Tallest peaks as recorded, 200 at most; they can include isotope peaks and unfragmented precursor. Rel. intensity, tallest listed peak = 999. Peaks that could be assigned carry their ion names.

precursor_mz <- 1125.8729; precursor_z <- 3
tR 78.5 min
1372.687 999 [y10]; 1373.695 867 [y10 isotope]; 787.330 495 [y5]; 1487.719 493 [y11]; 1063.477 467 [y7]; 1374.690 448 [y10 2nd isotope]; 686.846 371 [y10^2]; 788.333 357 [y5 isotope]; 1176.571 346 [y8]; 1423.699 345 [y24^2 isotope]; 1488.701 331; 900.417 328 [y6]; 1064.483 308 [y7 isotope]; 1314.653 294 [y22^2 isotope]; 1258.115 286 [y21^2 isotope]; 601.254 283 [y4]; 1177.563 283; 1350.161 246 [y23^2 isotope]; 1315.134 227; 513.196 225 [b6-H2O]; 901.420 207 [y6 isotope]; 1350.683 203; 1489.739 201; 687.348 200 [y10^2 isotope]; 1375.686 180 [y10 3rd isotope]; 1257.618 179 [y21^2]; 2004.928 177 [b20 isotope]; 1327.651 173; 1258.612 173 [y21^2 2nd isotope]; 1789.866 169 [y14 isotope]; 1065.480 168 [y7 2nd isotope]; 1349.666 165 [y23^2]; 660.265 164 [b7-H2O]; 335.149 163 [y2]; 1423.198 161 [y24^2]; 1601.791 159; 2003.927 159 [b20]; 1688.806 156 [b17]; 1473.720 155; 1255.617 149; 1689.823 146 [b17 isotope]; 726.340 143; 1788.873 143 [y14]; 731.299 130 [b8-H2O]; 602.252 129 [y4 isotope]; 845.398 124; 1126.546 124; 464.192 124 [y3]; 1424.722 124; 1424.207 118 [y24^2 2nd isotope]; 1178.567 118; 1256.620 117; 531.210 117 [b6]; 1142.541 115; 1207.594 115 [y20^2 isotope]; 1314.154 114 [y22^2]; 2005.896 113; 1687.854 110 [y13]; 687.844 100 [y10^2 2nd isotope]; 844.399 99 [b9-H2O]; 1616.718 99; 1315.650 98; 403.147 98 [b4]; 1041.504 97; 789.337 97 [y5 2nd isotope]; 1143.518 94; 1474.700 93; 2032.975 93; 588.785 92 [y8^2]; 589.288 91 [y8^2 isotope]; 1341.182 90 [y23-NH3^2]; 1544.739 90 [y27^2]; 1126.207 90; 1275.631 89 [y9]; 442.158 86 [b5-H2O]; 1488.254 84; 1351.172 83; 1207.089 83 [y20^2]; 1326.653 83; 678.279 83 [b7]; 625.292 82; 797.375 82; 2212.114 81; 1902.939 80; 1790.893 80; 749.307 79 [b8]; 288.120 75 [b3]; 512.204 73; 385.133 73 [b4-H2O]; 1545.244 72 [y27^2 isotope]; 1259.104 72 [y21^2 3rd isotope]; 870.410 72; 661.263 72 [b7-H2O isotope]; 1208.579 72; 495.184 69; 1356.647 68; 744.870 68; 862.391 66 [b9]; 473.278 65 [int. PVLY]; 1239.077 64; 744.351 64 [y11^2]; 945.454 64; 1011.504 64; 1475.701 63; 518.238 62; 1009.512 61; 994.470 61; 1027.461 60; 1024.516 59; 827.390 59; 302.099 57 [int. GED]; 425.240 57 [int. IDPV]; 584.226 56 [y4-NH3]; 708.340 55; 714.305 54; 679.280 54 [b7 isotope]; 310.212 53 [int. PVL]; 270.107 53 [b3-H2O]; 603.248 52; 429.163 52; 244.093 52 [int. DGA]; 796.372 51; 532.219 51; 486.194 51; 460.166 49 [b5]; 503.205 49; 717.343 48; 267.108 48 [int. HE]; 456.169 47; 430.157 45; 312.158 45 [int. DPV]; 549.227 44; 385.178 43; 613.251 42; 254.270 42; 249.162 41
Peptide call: TGEDGAFALTGSTHELTSIDPVLYIWHEC[+57.0215]R
Conf.: 99%
Modifications: carbamidomethylation on C29 | Formula: C149H223N39O49S | Calculated monoisotopic mass: 3374.5878 Da | Error: +2.7 ppm | Explained intensity: 69% | Bond coverage: 20 of 29 | Residues the ladder does not order: T1-E3, G11-L16, S18-I19, C29-R30

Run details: For digestion, trypsin was used. These are HCD spectra.